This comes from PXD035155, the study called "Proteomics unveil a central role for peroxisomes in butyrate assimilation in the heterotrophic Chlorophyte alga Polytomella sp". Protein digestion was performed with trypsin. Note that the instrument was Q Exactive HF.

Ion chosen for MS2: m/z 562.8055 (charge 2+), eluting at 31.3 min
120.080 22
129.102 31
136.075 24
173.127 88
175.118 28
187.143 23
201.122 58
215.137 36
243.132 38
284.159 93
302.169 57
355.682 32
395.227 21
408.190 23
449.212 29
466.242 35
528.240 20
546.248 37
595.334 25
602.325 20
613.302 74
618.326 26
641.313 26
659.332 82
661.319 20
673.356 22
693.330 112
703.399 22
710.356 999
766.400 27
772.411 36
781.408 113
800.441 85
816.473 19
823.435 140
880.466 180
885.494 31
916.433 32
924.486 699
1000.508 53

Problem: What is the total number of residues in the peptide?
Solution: A total of 9 residues.

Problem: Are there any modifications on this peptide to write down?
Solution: No, there is none to report.

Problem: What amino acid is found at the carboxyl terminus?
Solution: R, that is, arginine.

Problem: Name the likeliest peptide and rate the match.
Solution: TVTIPFYQR (very strong)

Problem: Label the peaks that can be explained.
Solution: 120.080 -> immonium F, 136.075 -> immonium Y, 173.127 -> a2, 175.118 -> y1, 187.143 -> int(TI-CO), 201.122 -> b2, 215.137 -> int(TI), 284.159 -> b3-H2O, 302.169 -> b3, 355.682 -> y5^2, 408.190 -> int(PFY), 449.212 -> y3-NH3, 466.242 -> y3, 613.302 -> y4, 693.330 -> y5-NH3, 710.356 -> y5, 823.435 -> y6, 924.486 -> y7

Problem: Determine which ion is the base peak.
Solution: The ion at m/z 710.356 is y5, corresponding to the last 5 residues (PFYQR), charge 1+.